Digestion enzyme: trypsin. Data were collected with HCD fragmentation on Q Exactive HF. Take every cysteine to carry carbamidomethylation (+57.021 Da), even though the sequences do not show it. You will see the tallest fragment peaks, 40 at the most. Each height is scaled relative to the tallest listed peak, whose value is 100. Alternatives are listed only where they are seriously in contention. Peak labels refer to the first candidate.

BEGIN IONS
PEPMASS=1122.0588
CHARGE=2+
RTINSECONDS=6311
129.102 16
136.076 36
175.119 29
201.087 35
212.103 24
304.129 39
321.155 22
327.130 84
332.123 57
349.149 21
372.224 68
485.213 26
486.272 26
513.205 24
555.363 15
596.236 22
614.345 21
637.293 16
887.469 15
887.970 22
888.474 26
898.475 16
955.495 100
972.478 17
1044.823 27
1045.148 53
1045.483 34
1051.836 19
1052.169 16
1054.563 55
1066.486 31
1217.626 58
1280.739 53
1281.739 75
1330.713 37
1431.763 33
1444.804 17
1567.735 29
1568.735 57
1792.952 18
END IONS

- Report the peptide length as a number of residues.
  A total of 20 residues.

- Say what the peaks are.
  y1-H2O 129.102, imm Y 136.076, b2 201.087, internal PND 327.130, y3 372.224, y4 486.272, y8 898.475, y9 955.495, y17²⁺ 972.478, y10 1054.563, y11 1217.626, y12 1330.713, y13 1431.763

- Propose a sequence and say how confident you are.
  EAVPNDWTLYVGNAVQNPQK, 99%